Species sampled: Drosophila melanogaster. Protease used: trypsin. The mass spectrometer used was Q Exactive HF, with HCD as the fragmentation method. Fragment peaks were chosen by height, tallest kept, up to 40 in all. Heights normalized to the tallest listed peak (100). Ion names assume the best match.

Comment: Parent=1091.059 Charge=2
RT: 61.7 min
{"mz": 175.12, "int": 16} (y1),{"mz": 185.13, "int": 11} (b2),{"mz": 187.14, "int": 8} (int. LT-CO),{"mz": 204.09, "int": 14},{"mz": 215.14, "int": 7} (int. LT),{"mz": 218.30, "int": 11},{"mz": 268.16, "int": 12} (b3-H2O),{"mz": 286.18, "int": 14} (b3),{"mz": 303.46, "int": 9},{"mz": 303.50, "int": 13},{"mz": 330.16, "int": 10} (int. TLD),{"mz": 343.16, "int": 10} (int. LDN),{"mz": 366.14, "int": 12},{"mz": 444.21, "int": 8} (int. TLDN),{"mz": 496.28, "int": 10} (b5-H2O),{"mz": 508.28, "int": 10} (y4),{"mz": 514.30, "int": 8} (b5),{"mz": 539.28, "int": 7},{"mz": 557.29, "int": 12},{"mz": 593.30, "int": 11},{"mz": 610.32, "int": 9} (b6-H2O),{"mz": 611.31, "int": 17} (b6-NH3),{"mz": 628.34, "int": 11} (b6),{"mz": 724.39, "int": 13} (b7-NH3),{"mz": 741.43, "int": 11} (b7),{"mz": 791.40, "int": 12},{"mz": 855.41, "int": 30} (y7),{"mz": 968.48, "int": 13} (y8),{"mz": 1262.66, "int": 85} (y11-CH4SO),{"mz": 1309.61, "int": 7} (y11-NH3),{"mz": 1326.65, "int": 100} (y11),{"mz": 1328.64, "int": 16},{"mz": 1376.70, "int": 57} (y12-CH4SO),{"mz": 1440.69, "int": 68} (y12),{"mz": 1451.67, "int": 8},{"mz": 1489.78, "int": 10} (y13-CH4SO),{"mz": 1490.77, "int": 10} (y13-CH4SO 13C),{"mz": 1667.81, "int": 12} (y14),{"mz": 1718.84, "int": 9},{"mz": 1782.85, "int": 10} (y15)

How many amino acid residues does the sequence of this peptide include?
It has 19 residues.

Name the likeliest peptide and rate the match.
ALTLDNINPNFIAM[Oxidation]EYAVR
Estimated probability: 0.99

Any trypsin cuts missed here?
Zero missed sites.

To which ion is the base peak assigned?
Identity of m/z 1326.65: y11 - the last 11 residues (PNFIAMEYAVR), charge 1+.

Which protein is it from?
alanine transaminase (Alat, Q9VYD9), residues 100 to 118.

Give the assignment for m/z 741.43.
The identity of the m/z 741.43 peak is b7: the first 7 residues (ALTLDNI), charge 1+.